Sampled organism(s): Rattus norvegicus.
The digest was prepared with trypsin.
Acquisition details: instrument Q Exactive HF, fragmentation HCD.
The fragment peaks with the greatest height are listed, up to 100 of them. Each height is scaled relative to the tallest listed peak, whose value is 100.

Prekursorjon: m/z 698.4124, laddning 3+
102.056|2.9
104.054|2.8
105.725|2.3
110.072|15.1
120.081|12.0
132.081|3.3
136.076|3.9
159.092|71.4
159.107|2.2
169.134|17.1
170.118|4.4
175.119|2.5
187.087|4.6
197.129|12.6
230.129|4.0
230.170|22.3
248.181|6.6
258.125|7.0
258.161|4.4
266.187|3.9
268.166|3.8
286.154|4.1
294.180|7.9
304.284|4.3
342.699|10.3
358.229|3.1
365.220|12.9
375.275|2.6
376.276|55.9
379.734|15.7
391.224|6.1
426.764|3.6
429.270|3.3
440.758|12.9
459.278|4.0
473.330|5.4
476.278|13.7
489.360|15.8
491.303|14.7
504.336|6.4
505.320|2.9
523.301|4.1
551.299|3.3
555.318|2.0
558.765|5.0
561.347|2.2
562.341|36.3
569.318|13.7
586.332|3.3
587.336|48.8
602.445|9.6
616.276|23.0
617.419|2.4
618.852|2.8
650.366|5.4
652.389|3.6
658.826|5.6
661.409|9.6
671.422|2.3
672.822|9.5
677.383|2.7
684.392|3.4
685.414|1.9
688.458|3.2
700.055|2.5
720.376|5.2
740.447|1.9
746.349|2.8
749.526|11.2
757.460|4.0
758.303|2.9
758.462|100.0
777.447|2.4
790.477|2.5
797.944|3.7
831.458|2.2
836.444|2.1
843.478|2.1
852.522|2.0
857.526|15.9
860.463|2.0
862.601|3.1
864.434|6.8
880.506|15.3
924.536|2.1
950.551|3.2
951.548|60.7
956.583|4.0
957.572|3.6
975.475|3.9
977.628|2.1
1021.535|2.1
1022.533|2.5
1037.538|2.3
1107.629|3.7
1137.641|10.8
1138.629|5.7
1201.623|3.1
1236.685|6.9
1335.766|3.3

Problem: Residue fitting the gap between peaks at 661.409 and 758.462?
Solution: Measured gap 97.053 versus residue mass 97.053: a match to proline (P).

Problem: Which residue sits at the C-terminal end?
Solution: K = lysine.

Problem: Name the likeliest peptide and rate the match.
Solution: [TMT6plex]-QTQPPVAWVVPVADK[TMT6plex] - 99%

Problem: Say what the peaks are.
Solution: W immonium 159.092; internal PV-28 169.134; internal PV 197.129; internal AW-28 230.129; intact tag 230.170; internal AW 258.125; internal WV-28 258.161; internal PVA 268.166; internal WV 286.154; internal PPV 294.180; b1 358.229; internal PPVA 365.220; y1 376.276; y5^2 379.734; y6^2 429.270; b2 459.278; y2 491.303; internal PPVAW 551.299; y3 562.341; b3-18 569.318; b3 587.336; internal PPVAWV 650.366; y4 661.409; b4 684.392; y5-18 740.447; y5 758.462; y6 857.526; b6 880.506; b7 951.548; b8 1137.641; b9 1236.685; b10 1335.766

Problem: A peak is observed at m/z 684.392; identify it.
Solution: That's b4 at m/z 684.392, in other words the first 4 residues (QTQP), charge 1+.